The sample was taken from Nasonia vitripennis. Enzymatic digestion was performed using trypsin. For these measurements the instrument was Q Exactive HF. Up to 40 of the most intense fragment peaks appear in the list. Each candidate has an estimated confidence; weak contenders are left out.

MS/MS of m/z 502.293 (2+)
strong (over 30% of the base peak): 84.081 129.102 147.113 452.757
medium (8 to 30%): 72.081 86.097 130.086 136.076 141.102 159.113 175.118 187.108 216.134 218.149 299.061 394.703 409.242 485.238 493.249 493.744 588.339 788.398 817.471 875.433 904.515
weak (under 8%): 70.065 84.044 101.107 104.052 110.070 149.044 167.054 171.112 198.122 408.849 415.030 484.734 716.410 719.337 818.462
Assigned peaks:
* 147.113 = y1
* 218.149 = y2
* 588.339 = y5
* 817.471 = y7
* 409.242 = y7^2+
* 904.515 = y8
* 452.757 = y8^2+
* 187.108 = b2
* 129.102 = y1-H2O
* 130.086 = y1-NH3
* 159.113 = a2
* 72.081 = immonium V
* 84.044 = immonium E-H2O
* 84.081 = immonium K-NH3
* 86.097 = immonium L/I
* 101.107 = immonium K
Peptide matches: {"VSTKEQLAK": "confident"}
Modifications: none; Theoretical neutral mass: 1002.5710 Da; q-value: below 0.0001; From protein: acetyl-CoA C-acyltransferase (100115579, A0A7M7GBC1); Protein's organism: Nasonia vitripennis; Precursor neutral mass: 1002.571 Da; Order taken from the database: T3-K4, E5-L7